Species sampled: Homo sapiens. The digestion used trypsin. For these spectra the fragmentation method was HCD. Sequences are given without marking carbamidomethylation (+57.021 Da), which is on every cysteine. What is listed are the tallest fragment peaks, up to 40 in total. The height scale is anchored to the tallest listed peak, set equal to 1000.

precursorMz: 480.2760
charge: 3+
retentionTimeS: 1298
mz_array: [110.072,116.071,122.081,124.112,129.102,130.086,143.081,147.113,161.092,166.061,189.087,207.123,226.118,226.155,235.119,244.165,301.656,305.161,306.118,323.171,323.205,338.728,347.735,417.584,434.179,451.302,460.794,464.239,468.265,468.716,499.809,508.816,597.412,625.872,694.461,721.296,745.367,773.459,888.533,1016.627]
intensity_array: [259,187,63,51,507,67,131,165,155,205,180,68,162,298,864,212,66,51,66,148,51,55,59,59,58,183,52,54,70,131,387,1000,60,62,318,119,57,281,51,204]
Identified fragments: {"y1+ +K": 147.113, "y2+ +P": 244.165, "y5+ +PKK": 597.412, "y6+ +P": 694.461, "y6++": 347.735, "y9+ +PPQ": 1016.627, "y9++": 508.816, "y11++ +PH": 625.872, "y11+++": 417.584, "b2+ +ST": 189.087, "b7+": 745.367, "y1-H2O+": 129.102, "y1-NH3+": 130.086, "y2-H2O+": 226.155, "a2+": 161.092, "int. PPQ": 323.171, "int. PPKK": 451.302, "imm H": 110.072}
ID: STPHPPQPPKKPK
ID confidence: 0.99
Also possible: -
Elemental formula: C66H107N19O17; Share of listed intensity explained: 55%; Bond coverage: 6 of 12; Source protein: Coiled-coil domain-containing protein 8 (CCDC8, Q9H0W5); Species: Homo sapiens